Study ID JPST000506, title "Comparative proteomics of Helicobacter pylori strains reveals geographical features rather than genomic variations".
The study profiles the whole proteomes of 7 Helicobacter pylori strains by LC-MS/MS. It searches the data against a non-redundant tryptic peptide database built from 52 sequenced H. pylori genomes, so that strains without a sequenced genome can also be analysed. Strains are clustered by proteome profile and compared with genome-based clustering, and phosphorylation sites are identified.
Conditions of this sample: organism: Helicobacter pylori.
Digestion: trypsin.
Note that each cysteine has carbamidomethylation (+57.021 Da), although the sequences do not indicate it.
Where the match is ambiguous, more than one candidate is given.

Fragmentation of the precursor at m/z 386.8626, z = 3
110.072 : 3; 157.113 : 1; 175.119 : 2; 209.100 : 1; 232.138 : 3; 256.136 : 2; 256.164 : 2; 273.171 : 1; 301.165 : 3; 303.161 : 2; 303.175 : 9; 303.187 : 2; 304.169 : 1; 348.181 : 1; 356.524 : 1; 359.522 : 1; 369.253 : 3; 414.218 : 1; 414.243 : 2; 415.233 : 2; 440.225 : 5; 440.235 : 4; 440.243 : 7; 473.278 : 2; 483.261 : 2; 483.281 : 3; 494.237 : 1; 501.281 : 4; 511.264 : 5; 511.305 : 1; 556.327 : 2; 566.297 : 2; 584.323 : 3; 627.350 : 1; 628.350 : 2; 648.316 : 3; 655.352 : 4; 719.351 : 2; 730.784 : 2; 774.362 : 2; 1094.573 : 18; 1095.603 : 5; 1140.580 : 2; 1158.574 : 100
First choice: RGSLSM[Oxidation]AHAGR, 0.60; alternatively RGSISM[Oxidation]AHAGR, 0.40
I/L variants: identical fragment masses.
Peak identities for the leading candidate: {"y1": 175.119, "y2": 232.138, "y3": 303.175, "y4": 440.235, "y5": 511.264, "y5++": 256.136, "b3": 301.165, "b4": 414.243, "b5": 501.281, "b6": 648.316, "b7": 719.351, "b5-H2O": 483.261, "b7-CH4SO": 655.352, "a3": 273.171, "a5": 473.278, "precursor": 1158.574, "imm(H)": 110.072}